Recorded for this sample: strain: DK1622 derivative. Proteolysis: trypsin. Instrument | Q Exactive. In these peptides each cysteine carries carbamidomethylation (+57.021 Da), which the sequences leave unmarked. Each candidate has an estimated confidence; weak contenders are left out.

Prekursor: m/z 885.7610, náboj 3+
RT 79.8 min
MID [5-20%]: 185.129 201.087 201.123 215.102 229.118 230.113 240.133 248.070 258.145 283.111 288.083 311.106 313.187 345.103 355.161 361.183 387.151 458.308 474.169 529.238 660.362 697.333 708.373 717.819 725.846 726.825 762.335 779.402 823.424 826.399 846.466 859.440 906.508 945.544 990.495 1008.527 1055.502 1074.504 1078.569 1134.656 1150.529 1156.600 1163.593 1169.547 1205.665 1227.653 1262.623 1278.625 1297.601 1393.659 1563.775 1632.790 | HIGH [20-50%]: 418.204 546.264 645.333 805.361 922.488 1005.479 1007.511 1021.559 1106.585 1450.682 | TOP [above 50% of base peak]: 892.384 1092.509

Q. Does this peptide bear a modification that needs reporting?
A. None to report.

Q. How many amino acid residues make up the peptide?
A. 26 amino acid residues.

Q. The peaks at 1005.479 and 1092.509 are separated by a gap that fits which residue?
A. Subtraction gives 87.030, which matches the residue mass of serine (S) (87.032).

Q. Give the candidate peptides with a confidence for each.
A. AEGSLLHAIDVGDDGLSLSCVQGGER [99%]

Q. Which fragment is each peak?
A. 185.129 [internal AI] | 201.087 [b(2)] | 201.123 [internal SL] | 215.102 [internal DV] | 229.118 [internal ID] | 230.113 [a(3)] | 240.133 [internal GSL-H2O] | 248.070 [internal SC] | 258.145 [internal GSL] | 288.083 [internal GDD] | 345.103 [internal GDDG] | 361.183 [y(3)] | 387.151 [internal DVGD] | 418.204 [y(4)] | 529.238 [y(5)-NH3] | 546.264 [y(5)] | 645.333 [y(6)] | 697.333 [b(14) 2+] | 708.373 [b(7)] | 725.846 [b(15) 2+] | 779.402 [b(8)] | 805.361 [y(7)] | 892.384 [y(8)] | 1005.479 [y(9)] | 1007.511 [b(10)] | 1055.502 [b(21) 2+] | 1074.504 [y(10)-H2O] | 1092.509 [y(10)] | 1106.585 [b(11)] | 1163.593 [b(12)] | 1262.623 [y(12)] | 1278.625 [b(13)] | 1393.659 [b(14)] | 1450.682 [b(15)] | 1563.775 [b(16)] | 1632.790 [b(17)-H2O]

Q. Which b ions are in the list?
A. b2, b7, b8, b10, b11, b12, b13, b14, b15, b16 and b21.

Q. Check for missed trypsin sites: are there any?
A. Zero.